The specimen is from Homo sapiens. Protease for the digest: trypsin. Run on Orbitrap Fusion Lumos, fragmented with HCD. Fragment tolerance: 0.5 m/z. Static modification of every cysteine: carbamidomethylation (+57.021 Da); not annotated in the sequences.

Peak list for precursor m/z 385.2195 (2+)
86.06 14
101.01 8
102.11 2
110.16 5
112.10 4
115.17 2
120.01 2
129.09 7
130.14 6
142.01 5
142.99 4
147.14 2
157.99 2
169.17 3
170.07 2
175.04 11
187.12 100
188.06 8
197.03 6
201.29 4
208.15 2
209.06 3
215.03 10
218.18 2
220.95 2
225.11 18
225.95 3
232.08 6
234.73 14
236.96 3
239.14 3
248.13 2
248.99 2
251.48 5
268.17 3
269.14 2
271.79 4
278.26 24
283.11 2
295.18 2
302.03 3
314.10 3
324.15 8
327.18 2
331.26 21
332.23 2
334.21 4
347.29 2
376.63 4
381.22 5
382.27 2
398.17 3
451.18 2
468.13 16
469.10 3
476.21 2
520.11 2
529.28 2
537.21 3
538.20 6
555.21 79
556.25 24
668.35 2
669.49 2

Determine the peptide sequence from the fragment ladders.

The precursor ion (m/z 385.2195, charge 2+) has a neutral mass of 768.424 Da.

y ions: C-terminus first, starting mass water plus a proton (19.018):
y1 175.04: +156.02 = R
y2 232.08: +57.04 = G
y3 331.26: +99.18 = V
y4 468.13: +136.87 = H
y5 555.21: +87.08 = S
What remains between the final y ion and the whole peptide (MH+)? 214.22 = a gap consistent with D + V, or L/I + T

b series, reading in from the N-terminus, initial value a proton (1.007):
b2 215.03: +214.02 = a gap consistent with D + V, or L/I + T
b3 302.03: +87.00 = S

These singly charged ions give only part of the sequence: (214.02 Da)SHVGR.

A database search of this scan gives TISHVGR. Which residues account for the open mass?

- TI: calculated 214.132, observed 214.02
The peptide's calculated mass is 768.424 Da.

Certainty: confident
Assignments: 175.04 is y1, 232.08 is y2, 331.26 is y3, 468.13 is y4, 234.73 is y4 2+, 555.21 is y5, 278.26 is y5 2+, 215.03 is b2, 302.03 is b3, 314.10 is y3-NH3, 451.18 is y4-NH3, 537.21 is y5-H2O, 197.03 is b2-H2O, 187.12 is a2, 86.06 is L/I immonium, 469.10 is y4 isotope, 556.25 is y5 isotope